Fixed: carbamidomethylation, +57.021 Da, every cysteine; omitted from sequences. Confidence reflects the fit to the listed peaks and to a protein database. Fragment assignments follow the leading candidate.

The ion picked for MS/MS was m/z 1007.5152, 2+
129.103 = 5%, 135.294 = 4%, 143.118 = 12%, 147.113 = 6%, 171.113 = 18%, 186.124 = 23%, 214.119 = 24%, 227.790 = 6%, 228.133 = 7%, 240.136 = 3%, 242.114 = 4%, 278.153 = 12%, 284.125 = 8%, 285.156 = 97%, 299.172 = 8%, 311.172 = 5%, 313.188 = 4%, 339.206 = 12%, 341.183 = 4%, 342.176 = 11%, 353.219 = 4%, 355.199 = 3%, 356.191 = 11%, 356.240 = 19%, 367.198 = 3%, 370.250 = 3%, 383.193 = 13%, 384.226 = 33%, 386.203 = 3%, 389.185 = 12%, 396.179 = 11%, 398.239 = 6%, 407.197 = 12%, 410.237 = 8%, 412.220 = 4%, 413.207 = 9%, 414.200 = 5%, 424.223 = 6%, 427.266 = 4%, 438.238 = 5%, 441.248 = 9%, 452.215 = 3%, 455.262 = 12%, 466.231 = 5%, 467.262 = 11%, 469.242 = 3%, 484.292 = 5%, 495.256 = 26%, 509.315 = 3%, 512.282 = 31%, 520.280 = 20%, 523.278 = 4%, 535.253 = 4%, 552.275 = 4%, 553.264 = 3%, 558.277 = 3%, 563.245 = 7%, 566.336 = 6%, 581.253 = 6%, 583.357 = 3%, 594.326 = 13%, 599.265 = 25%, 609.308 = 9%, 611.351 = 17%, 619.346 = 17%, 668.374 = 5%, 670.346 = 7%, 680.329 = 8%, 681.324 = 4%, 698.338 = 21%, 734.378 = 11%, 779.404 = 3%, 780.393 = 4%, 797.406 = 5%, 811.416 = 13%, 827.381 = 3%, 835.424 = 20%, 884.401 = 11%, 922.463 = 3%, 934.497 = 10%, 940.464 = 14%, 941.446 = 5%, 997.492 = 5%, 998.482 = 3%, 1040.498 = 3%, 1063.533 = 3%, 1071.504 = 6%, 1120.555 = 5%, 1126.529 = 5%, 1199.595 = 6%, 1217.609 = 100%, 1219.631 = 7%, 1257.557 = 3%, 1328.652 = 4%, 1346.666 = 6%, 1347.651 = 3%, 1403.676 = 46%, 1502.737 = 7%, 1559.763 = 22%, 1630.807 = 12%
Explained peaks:
129.103: y1-H2O
143.118: a2
147.113: y1
171.113: b2
186.124: internal VN-CO
214.119: internal VN
228.133: internal VAG
278.153: y2
284.125: internal GEP
285.156: b3
313.188: internal VNV
342.176: internal NVAG
367.198: b4-NH3
383.193: internal VGEP
384.226: b4
389.185: y3-H2O
407.197: y3
427.266: a5
438.238: b5-NH3
455.262: b5
484.292: a6
495.256: b6-NH3
512.282: b6
520.280: y4
583.357: a7
594.326: b7-NH3
599.265: internal PGEVTD
609.308: y11²⁺
611.351: b7
619.346: y5
668.374: b8
734.378: y6
779.404: b9-H2O
780.393: y15²⁺
835.424: y7
922.463: y18²⁺
934.497: y8
1063.533: y9
1120.555: y10
1199.595: y11-H2O
1217.609: y11
1328.652: y12-H2O
1403.676: y13
1502.737: y14
1559.763: y15
1630.807: y16
Top candidate: AVNVAGVGEPGEVTDVIEMK
Posterior probability: 0.99
Chemical formula: C86H144N22O31S | Theoretical neutral mass: 2013.0089 Da | Precursor error: +3.5 ppm | Intensity explained: 69% | Source protein: Titin (Ttn, A2ASS6) | Taxon: Mus musculus | Measured neutral mass: 2013.016 Da | Stretches of unproven order: A1-V2

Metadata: Species sampled: Mus musculus. Recorded for this sample: strain: PWK/PhJ; material: heart. Digestion protease: trypsin. Recorded with HCD fragmentation (instrument: Orbitrap Exploris 480).